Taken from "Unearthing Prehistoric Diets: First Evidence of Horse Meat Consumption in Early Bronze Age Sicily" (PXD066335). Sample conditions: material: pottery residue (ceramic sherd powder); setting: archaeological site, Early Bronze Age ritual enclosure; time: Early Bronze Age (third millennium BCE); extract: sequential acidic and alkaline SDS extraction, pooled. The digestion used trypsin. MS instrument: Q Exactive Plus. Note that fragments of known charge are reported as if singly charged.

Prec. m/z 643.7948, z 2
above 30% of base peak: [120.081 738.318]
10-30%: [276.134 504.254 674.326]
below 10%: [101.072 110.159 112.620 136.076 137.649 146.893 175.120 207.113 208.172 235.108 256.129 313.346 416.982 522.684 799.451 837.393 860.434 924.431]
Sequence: GAFSSVSM(+15.99)SGGAGR
Confidence: 90%
Competing matches: -
Mods: oxidation on M8
Share of listed intensity explained: 77%
Observed mass: 1285.575 Da
Residues the ladder does not order: G1-F3, S7-M8, S9-G13
Fragment matches: 120.081 = imm. F | 738.318 = y8+ | 276.134 = b3+ | 674.326 = y8-CH4SO+ | 504.254 = y6+ | 924.431 = y10+ | 101.072 = a2+ | 207.113 = FS-CO internal | 837.393 = y9+ | 175.120 = y1+ | 235.108 = FS internal